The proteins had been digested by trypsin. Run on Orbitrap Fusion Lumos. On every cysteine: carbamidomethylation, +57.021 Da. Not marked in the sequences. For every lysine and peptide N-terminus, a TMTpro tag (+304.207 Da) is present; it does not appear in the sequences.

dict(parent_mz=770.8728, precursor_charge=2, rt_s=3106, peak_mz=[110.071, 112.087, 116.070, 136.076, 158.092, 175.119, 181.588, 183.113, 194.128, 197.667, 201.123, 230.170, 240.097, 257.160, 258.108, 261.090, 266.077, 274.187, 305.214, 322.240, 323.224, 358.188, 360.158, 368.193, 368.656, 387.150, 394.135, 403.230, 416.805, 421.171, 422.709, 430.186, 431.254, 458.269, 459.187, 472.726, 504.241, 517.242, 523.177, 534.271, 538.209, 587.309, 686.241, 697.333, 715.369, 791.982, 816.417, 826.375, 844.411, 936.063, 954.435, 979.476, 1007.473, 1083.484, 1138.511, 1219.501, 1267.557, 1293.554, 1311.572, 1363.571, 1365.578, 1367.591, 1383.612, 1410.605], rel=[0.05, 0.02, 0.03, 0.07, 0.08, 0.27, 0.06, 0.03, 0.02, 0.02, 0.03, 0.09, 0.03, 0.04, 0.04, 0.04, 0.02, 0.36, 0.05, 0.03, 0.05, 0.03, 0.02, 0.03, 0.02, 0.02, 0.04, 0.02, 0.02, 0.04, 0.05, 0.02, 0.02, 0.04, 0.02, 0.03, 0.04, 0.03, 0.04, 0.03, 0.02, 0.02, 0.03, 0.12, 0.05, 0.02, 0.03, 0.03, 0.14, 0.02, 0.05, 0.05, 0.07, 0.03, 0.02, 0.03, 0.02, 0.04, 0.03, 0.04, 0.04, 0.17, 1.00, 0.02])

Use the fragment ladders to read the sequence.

Precursor (2+) at m/z 770.8728: neutral mass 1539.731 Da.

With water plus a proton (19.018) as the starting point, the y ladder from the C-terminus reads:
y1 175.119: +156.101 = R
y2 274.187: +99.068 = V
y3 403.230: +129.043 = E
y4 534.271: +131.041 = M
y5 697.333: +163.062 = Y
y6 826.375: +129.042 = E
y7 954.435: +128.060 = Q
y8 1083.484: +129.049 = E
MH+ exceeds the last y ion by 457.25, corresponding to H(+15.99) with the terminal +304.21

b ladder, starting at 1.007 for a proton, read from the N-terminus:
b1 458.269: +457.262 = H(+15.99) with the terminal +304.21
b2 587.309: +129.040 = E
b3 715.369: +128.060 = Q
b4 844.411: +129.042 = E
b5 1007.473: +163.062 = Y
b6 1138.511: +131.038 = M
b7 1267.557: +129.046 = E
Remainder from the last b ion to MH+ minus water: 255.17 = perhaps R + V (order unknown)

H(ox)EQEYMEVR, calculated mass 1539.731 Da, is the peptide that was matched.

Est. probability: 0.90
Ion assignments:
- 175.12: y1
- 274.19: y2
- 403.23: y3
- 534.27: y4
- 697.33: y5
- 826.38: y6
- 954.44: y7
- 1083.48: y8
- 458.27: b1
- 587.31: b2
- 715.37: b3
- 844.41: b4
- 422.71: b4(2+)
- 1007.47: b5
- 504.24: b5(2+)
- 1138.51: b6
- 1267.56: b7
- 158.09: y1-NH3
- 257.16: y2-NH3
- 517.24: y4-NH3
- 816.42: a4
- 979.48: a5
- 360.16: internal MEV
- 387.15: internal EQE
- 421.17: internal QEY
- 110.07: immonium H
- 112.09: immonium R-NH3
- 136.08: immonium Y
- 305.21: tag ion